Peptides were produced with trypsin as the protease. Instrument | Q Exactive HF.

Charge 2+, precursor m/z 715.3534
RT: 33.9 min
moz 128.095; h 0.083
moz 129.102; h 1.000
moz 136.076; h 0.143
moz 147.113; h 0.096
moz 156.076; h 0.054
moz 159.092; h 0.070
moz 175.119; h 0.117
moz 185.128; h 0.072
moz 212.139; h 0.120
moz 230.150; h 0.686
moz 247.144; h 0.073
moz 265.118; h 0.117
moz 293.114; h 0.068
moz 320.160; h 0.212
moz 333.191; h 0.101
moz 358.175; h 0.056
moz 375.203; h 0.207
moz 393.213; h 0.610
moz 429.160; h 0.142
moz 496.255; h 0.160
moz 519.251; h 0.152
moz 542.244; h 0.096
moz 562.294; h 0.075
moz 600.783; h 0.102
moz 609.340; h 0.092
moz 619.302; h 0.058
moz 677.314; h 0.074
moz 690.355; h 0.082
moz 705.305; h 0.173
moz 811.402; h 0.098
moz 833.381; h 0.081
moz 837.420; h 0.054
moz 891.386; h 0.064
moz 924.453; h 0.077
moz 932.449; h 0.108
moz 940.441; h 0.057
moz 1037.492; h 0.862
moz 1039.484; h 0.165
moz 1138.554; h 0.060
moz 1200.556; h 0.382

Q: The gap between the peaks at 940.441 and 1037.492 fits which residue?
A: Delta = 97.051; match: proline (P) (residue mass 97.053).

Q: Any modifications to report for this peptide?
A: No modifications to list.

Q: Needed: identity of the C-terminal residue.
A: Lysine, K.

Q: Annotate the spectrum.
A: {"y1 +K": 147.113, "y2 +W": 333.191, "y3 +Y": 496.255, "y4 +I": 609.340, "y6 +SD": 811.402, "y7 +E": 940.441, "y8 +P": 1037.492, "y8(2+)": 519.251, "y9 +Y": 1200.556, "y9(2+)": 600.783, "b2 +TK": 230.150, "b3 +Y": 393.213, "b5 +PE": 619.302, "y1-H2O": 129.102, "b2-H2O": 212.139, "b3-H2O": 375.203, "internal PESD": 429.160, "internal PESDI": 542.244, "internal PESDIY": 705.305, "immonium Y": 136.076, "immonium W": 159.092}

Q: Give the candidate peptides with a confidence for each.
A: TKYPESDIYWK [0.99]

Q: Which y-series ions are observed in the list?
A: y1, y2, y3, y4, y6, y7, y8 and y9.